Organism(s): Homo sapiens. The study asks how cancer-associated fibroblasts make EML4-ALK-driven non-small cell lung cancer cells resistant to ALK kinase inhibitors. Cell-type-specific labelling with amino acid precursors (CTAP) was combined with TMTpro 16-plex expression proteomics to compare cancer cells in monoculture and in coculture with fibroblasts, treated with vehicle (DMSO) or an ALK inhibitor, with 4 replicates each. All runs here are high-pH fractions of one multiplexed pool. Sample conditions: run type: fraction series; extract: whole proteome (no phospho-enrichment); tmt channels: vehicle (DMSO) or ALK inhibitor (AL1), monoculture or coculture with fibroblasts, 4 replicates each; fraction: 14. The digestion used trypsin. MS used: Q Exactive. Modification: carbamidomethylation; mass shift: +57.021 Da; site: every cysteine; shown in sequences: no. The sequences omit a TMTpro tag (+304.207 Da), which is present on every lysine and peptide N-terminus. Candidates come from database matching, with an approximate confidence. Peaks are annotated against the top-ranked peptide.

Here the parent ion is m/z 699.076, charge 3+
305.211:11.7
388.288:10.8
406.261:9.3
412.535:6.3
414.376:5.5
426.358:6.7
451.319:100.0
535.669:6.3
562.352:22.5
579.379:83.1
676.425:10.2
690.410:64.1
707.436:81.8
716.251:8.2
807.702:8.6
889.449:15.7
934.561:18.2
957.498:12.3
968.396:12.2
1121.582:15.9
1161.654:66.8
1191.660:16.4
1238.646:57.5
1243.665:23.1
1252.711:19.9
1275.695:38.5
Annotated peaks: y1 451.319 | y2 579.379 | y3 707.436 | y5 934.561 | y8 1191.660 | b9 1161.654 | b10 1275.695 | y2-NH3 562.352 | y3-NH3 690.410
Best candidate: RTVTAAGAENIQQK, 90%
Mods: only the fixed ones; Theoretical neutral mass: 2094.2042 Da; Backbone bonds with an ion: 6 of 13; Protein match: Sister chromatid cohesion protein PDS5 homolog A (PDS5A, Q29RF7); Location: 1239-1252; Precursor neutral mass: 2094.206 Da